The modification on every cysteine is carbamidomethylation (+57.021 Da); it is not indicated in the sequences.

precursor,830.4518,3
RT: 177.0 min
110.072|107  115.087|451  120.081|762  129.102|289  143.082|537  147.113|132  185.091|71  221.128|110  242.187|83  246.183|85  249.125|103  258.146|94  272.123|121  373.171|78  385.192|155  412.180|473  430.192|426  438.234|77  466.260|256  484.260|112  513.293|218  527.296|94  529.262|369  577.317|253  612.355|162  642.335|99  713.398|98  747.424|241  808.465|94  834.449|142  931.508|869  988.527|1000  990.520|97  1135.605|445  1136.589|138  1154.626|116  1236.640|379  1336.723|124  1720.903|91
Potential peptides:
#1 [+43.0058]-VETGVIKPGMVVTFGPSGLTTEVK - 45%
#2 [+43.0058]-VETGVLKPGMVVTFGPSGLTTEVK - 45%
The I/L forms fit the peaks equally well.
Neutral mass: 2488.334 Da
Annotation for the first candidate: y1 147.113; y2 246.183; y5 577.317; y7 747.424; y8 834.449; y9 931.508; y9^2 466.260; y10 988.527; y11 1135.605; y12 1236.640; b1 143.082; b2 272.123; b3 373.171; b4 430.192; b5 529.262; b6 642.335; b11 1154.626; y1-18 129.102; b4-18 412.180; b13-18 1336.723; a1 115.087; internal PS 185.091; internal TF-28 221.128; internal IK 242.187; internal TF 249.125; internal TGV 258.146; internal PGMV 385.192; internal PGMVV 484.260; imm(F) 120.081

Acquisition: Proteins were cut into peptides with trypsin. Instrument = Q Exactive.